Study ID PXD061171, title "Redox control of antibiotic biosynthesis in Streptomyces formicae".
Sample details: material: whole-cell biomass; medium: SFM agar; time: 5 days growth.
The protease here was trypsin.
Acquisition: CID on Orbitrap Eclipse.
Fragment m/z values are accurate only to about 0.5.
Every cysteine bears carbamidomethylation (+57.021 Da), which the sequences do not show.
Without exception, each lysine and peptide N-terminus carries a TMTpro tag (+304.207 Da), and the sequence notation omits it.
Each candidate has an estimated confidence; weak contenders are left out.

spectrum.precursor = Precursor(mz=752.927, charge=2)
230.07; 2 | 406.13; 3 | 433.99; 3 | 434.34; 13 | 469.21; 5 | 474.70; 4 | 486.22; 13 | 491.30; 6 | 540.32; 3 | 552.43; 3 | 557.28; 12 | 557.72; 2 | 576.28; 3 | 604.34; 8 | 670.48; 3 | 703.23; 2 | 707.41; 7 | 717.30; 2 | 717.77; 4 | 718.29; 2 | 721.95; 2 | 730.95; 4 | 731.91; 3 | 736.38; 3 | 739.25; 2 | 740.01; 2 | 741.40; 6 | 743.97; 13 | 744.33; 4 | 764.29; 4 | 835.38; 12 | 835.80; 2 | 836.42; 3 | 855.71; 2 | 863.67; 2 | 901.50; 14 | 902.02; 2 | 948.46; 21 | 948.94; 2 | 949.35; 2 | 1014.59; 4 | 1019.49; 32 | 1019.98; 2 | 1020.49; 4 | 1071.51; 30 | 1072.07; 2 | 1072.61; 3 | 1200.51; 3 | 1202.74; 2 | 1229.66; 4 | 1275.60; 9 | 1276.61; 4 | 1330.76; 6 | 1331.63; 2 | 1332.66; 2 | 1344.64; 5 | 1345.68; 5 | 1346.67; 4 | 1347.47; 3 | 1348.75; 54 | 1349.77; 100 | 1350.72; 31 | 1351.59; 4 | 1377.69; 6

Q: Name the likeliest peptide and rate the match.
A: EGLCAIAPLTR
Match probability: 99%

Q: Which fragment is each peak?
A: y4 (486.22), y5 (557.28), y6 (670.48), y7 (741.40), y8 (901.50), y9 (1014.59), y10 (1071.51), b1 (434.34), b2 (491.30), b3 (604.34), b4 (764.29), b5 (835.38), b6 (948.46), b7 (1019.49), b9 (1229.66), b10 (1330.76), y4-17 (469.21), y5-17 (540.32), a1 (406.13), a3 (576.28), a4 (736.38), precursor-18(2+) (743.97), b10 13C (1331.63)

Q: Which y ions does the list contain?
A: y4, y5, y6, y7, y8, y9 and y10.

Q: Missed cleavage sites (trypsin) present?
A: The peptide contains none.

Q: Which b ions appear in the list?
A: b1, b2, b3, b4, b5, b6, b7, b9 and b10.

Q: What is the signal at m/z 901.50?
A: m/z 901.50 represents y8, namely the last 8 residues (CAIAPLTR), charge 1+.